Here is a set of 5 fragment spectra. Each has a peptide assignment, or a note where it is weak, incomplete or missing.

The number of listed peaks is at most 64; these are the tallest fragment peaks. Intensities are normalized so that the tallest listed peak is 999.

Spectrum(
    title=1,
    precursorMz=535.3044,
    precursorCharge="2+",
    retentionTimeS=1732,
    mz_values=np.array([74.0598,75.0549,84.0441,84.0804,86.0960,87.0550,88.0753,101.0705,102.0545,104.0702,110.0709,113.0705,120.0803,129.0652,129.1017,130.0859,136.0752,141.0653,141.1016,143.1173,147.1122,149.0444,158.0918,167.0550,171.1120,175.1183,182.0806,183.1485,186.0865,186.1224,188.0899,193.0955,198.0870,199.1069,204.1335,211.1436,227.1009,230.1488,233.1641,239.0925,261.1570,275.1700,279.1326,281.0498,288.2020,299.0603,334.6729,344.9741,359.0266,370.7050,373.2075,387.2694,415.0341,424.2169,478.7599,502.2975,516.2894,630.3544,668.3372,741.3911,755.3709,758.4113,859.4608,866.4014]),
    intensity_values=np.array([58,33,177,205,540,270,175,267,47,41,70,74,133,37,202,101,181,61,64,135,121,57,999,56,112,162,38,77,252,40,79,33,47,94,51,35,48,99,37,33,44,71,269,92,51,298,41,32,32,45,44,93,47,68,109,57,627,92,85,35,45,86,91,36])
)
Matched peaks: 175.12: y1 +R, 288.20: y2 +L, 387.27: y3 +V, 502.30: y4 +D, 630.35: y5 +Q, 758.41: y6 +Q, 859.46: y7 +T, 478.76: y8^2 +P, 211.14: b2 +IP, 158.09: y1-17, 741.39: y6-17, 370.71: y6-18^2, 183.15: a2, 74.06: imm. T, 84.04: imm. Q-17, 86.10: imm. L/I, 101.07: imm. Q
Shortlist:
1) IPTQQDVLR (secure, 99%)

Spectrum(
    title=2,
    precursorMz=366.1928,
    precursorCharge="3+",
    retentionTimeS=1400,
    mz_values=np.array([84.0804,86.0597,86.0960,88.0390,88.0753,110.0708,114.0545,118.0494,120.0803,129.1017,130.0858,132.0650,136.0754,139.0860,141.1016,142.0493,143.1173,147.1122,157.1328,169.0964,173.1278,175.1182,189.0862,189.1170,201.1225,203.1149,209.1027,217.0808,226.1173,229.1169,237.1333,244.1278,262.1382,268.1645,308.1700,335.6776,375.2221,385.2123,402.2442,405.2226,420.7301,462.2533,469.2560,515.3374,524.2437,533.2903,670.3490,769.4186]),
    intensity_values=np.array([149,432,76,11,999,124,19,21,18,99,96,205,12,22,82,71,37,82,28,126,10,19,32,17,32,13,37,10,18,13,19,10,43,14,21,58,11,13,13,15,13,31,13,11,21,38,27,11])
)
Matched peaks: 147.11: y1 +K, 533.29: y5, 129.10: y1-18, 130.09: y1-17, 143.12: a2, 84.08: imm. K-17, 86.10: imm. L/I, 120.08: imm. F
Shortlist:
1) IGFTGSTEVGK with an M+1 precursor (outside chance, 35%)
2) anything else (favoured, 65%)

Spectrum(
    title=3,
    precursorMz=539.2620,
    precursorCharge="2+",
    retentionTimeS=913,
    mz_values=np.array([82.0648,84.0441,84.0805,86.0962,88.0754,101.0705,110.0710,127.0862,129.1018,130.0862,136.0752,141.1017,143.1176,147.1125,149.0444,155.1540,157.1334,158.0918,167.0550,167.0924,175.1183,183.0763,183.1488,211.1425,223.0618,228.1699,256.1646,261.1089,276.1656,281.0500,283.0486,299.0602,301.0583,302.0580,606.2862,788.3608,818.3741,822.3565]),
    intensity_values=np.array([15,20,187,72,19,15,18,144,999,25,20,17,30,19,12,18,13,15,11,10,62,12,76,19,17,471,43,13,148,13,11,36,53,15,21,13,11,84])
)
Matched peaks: 175.12: y1 +R, 276.17: y2 +T, 606.29: y5 +TND, 822.36: y7 +SE, 256.16: b2 +[+57.0215]-VV, 158.09: y1-17, 129.10: a1, 228.17: a2, 84.04: imm. E-18
Shortlist:
1) [+57.0215]-VVSETNDTR (uncertain, 45%)
2) anything else (uncertain, 55%)

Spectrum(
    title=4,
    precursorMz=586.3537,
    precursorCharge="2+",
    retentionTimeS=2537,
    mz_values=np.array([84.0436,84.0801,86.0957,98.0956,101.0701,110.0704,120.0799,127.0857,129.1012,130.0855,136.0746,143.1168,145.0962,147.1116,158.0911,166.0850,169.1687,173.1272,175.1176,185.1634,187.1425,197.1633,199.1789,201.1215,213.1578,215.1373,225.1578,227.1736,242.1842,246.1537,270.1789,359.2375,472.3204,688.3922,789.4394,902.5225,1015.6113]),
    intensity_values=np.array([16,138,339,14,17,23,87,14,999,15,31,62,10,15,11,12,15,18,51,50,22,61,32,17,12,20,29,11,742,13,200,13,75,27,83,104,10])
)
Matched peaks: 175.12: y1 +R, 246.15: y2 +A, 359.24: y3 +L, 472.32: y4 +L, 688.39: y6 +TD, 789.44: y7 +T, 902.52: y8 +I, 1015.61: y9 +L, 270.18: b2 +[+57.0215]-VL, 158.09: y1-17, 129.10: a1, 242.18: a2, 187.14: int(IT-28), 199.18: int(LI-28), 215.14: int(IT), 227.17: int(LI), 86.10: imm. L/I
Shortlist:
1) [+57.0215]-VLITTDLLAR (probable, 90%)

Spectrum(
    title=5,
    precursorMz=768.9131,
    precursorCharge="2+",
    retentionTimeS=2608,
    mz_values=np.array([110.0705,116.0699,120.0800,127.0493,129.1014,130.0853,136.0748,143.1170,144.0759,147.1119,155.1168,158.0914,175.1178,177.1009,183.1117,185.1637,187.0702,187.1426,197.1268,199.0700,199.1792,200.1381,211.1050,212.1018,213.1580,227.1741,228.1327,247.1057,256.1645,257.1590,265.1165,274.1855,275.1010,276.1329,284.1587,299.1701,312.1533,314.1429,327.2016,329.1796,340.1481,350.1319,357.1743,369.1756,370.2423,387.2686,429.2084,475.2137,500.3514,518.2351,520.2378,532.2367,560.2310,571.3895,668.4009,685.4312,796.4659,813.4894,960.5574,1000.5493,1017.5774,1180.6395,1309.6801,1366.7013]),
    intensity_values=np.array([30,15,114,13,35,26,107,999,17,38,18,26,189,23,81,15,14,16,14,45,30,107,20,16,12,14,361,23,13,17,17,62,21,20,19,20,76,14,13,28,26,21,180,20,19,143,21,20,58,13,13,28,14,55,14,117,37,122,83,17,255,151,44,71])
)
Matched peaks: 175.12: y1 +R, 274.19: y2 +V, 387.27: y3 +L, 500.35: y4 +I, 571.39: y5 +A, 685.43: y6 +N, 813.49: y7 +Q, 960.56: y8 +F, 1017.58: y9 +G, 1180.64: y10 +Y, 1309.68: y11 +E, 1366.70: y12 +G, 228.13: b2 +[+57.0215]-LG, 357.17: b3 +E, 520.24: b4 +Y, 158.09: y1-17, 257.16: y2-17, 370.24: y3-17, 668.40: y6-17, 796.47: y7-17, 1000.55: y9-17, 143.12: a1, 200.14: a2, 329.18: a3, 185.16: int(LV-28), 187.07: int(GE), 199.18: int(IL-28), 213.16: int(LV), 227.17: int(IL), 276.13: int(FQ), 299.17: int(NAI), 314.14: int(QNA), 350.13: int(GEY), 120.08: imm. F, 136.07: imm. Y
Shortlist:
1) [+57.0215]-LGEYGFQNAILVR (uncertain, 45%)
2) [+57.0215]-LGEYGFQNALIVR (uncertain, 45%)
3) anything else (outside chance, 10%)
These differ only by I and L, which have the same mass.

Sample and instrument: Peptides were generated by digestion with trypsin. The fragmentation method was HCD.